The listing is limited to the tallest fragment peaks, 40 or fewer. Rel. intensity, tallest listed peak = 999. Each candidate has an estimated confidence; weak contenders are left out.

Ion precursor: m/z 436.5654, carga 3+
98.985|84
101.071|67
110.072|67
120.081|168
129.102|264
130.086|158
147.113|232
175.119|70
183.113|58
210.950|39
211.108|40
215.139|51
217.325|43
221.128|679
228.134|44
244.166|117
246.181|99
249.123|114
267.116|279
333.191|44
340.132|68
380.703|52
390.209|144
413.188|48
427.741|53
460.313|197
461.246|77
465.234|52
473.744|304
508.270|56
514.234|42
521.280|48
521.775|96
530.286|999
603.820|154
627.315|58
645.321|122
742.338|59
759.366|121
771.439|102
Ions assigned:
530.286	y10++
221.128	a2
473.744	y9++
120.081	immonium F
603.820	y11++
390.209	y4
249.123	b2
521.775	y10-NH3++
461.246	y5
175.119	y1
465.234	y9-NH3++
521.280	y10-H2O++
228.134	int(IN)
333.191	y3
Proposed peptides:
* TFINRNTAGTGR (99%)
Theoretical neutral mass: 1306.6742 Da
Precursor error: +0.1 ppm
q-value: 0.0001
Order not shown by the fragments: N4-T7, T10-G11

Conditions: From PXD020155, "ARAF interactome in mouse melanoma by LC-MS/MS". The sample derives from Mus musculus. The sample: strain: NRAS-mutated mouse melanoma cells; material: cultured melanoma cells; medium: HAM F-12 with 10% fetal bovine serum; extract: anti-ARAF immunoprecipitation, on-bead tryptic digest. The protease used was trypsin. Instrument = Q Exactive HF-X; fragmentation = HCD.